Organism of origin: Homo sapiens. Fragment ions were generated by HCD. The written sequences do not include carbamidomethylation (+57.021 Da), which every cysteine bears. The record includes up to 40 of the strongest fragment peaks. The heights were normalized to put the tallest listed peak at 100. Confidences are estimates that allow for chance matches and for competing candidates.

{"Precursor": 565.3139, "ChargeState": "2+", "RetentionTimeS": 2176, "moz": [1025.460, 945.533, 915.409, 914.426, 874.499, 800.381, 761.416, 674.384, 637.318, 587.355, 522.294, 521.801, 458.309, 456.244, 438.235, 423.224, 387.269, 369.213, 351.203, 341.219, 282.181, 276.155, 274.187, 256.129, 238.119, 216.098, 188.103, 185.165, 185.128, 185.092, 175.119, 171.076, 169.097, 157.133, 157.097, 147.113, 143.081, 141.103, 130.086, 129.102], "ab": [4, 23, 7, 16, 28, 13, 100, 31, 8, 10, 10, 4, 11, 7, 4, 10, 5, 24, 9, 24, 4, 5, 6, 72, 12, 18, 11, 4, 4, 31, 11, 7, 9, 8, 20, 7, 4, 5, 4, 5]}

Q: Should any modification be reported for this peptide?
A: No, none.

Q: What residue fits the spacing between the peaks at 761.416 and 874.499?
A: The distance between the peaks is 113.083, which fits the residue mass of leucine or isoleucine (L/I), 113.084.

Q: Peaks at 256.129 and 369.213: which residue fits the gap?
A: Peak-to-peak difference 113.084; matches leucine or isoleucine (L/I), residue mass 113.084.

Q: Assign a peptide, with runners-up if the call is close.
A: {"SPALSSEALVR": 0.99}

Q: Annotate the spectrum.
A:
141.103	internal-PA-CO
157.097	a2
157.133	internal-AL-CO
169.097	internal-PA
175.119	y1
185.092	b2
185.128	internal-AL
238.119	b3-H2O
256.129	b3
274.187	y2
282.181	internal-PAL
341.219	a4
351.203	b4-H2O
369.213	b4
387.269	y3
438.235	b5-H2O
456.244	b5
458.309	y4
521.801	y10++
587.355	y5
674.384	y6
761.416	y7
874.499	y8
945.533	y9

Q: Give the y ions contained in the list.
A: y1, y2, y3, y4, y5, y6, y7, y8, y9 and y10.

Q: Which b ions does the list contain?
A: b2, b3, b4 and b5.

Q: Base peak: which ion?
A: m/z 761.416 represents y7, namely the last 7 residues (SSEALVR), charge 1+.

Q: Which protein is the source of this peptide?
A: Protocadherin beta-2 (PCDHB2, Q9Y5E7), residues 540 to 550 (other genes whose proteins hold it: 11).